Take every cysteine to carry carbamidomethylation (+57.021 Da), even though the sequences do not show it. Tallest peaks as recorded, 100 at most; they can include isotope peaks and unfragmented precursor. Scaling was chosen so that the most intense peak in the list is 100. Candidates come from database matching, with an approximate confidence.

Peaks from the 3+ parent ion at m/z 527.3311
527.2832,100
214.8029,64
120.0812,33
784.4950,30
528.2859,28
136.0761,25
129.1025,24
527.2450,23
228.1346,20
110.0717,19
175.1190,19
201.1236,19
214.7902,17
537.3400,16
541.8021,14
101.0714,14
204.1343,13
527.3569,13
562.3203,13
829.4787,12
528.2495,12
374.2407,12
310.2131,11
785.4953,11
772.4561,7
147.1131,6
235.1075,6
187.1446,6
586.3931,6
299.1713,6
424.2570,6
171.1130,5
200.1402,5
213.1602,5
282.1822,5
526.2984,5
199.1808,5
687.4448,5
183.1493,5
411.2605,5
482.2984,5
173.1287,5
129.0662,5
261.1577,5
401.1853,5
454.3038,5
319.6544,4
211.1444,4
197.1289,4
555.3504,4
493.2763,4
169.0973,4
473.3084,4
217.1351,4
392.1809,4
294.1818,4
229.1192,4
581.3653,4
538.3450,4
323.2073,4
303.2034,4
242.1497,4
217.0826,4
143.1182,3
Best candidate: QVILTLQPTLVAVGK - high, 99%
Modified residues: none
Molecular formula: C73H130N18O20
Theoretical neutral mass: 1578.9709 Da
Precursor error: +0.4 ppm
Backbone bonds with an ion: 11 of 14
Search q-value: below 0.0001
Protein: Intercellular adhesion molecule 2 (ICAM2, P13598)
Protein positions: 114-128
Species: Homo sapiens
Observed mass: 1578.971 Da
Interpreted peaks: 784.4950: y8 | 129.1025: y1-H2O | 228.1346: b2 | 537.3400: b5-H2O | 101.0714: a1 | 204.1343: y2 | 527.3569: a5 | 374.2407: y4 | 785.4953: y8+i | 147.1131: y1 | 586.3931: y6 | 200.1402: a2 | 687.4448: y7 | 411.2605: int. PTLV | 482.2984: int. PTLVA | 454.3038: b4 | 555.3504: b5 | 473.3084: y5 | 581.3653: int. PTLVAV | 538.3450: b5-H2O+i | 323.2073: b3-H2O | 303.2034: y3

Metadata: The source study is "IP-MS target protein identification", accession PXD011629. Sample details: material: SDS-PAGE gel band of immunoprecipitate; treatment: immunoprecipitation with monoclonal antibody; extract: antibody pull-down, in-gel digest. The proteins underwent trypsin digestion. The fragments were produced by HCD.